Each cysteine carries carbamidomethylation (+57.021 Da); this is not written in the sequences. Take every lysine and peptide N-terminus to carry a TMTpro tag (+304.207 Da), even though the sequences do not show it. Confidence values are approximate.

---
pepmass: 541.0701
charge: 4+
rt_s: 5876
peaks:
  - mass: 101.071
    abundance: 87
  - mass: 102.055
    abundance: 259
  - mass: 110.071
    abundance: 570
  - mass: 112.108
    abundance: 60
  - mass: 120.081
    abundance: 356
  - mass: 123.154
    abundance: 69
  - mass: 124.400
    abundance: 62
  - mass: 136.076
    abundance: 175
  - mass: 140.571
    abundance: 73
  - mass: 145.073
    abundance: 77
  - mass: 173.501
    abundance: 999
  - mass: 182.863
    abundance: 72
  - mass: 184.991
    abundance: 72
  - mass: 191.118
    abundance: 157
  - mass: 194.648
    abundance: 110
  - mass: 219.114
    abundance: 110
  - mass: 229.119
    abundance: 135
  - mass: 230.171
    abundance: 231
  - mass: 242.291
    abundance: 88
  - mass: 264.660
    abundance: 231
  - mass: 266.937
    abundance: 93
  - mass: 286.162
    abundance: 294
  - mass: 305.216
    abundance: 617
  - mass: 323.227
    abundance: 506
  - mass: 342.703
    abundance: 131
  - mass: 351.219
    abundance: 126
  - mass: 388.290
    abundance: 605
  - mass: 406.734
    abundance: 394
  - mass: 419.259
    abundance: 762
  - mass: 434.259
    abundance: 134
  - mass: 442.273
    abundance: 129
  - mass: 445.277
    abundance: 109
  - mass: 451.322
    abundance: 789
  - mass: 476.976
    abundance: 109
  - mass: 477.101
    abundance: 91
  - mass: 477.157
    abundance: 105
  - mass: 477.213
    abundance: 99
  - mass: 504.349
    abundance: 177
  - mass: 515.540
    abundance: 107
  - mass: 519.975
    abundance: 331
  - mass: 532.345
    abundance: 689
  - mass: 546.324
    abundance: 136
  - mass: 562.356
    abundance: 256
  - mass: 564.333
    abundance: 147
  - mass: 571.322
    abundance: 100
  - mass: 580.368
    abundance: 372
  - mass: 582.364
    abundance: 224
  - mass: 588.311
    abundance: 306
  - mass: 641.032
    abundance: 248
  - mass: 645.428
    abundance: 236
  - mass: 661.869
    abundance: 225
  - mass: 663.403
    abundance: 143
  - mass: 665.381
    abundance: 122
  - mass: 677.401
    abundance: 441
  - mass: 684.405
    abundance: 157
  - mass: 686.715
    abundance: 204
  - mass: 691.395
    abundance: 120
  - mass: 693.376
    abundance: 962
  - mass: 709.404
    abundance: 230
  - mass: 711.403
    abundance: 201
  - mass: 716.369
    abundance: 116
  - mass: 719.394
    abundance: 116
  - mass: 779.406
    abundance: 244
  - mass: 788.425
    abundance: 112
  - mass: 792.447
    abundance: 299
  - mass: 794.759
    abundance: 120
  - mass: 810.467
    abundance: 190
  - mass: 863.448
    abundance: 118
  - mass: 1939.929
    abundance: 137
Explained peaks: 451.32 [y(1)], 580.37 [y(2)], 709.40 [y(3)], 564.33 [b(3)], 693.38 [b(4)], 792.45 [b(5)], 677.40 [b(7)^2], 562.36 [y(2)-18], 691.40 [y(3)-18], 445.28 [b(2)-18], 546.32 [b(3)-18], 665.38 [a(4)], 102.06 [immonium E], 305.22 [intact tag]
Candidates, best first:
1) GTTEVEKVEEK - 99%
PTMs: only the fixed ones | Molecular formula: C76[13C]21H164N16[15N]6O31 | Explained intensity: 29% | Bonds covered: 7 of 10 | Protein: Chromodomain-helicase-DNA-binding protein 4 (Chd4, Q6PDQ2) | Residues: 1640-1650 | Organism: Mus musculus | Order not fixed by the main ion series: G1-T3, E6-K7

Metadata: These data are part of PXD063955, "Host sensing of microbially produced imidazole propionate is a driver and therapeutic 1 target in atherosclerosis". Sample from Mus musculus. Enzyme: trypsin. Acquisition details: instrument Orbitrap Fusion, fragmentation HCD.